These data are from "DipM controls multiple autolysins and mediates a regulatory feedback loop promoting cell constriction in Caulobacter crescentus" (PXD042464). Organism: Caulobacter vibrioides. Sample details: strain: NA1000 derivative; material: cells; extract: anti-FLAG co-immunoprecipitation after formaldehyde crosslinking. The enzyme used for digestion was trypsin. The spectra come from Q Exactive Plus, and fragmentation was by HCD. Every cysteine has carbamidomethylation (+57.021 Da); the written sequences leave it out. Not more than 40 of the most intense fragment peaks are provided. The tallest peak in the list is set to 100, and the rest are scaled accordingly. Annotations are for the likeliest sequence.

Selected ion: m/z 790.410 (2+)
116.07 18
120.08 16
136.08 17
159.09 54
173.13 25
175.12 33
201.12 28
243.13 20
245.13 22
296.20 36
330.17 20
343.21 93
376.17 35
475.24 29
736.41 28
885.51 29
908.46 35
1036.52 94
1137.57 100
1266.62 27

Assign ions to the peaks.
{"175.12": "y1", "343.21": "y3", "736.41": "y6", "908.46": "y8", "1036.52": "y10", "1137.57": "y11", "1266.62": "y12", "201.12": "b2", "296.20": "b3-H2O", "173.13": "a2", "243.13": "internal LE", "330.17": "internal SLE", "120.08": "immonium F"}

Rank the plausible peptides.
- LSLETGAGDFFVPAR | 99%

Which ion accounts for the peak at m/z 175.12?
The identity of the m/z 175.12 peak is y1: the last residue (R), charge 1+.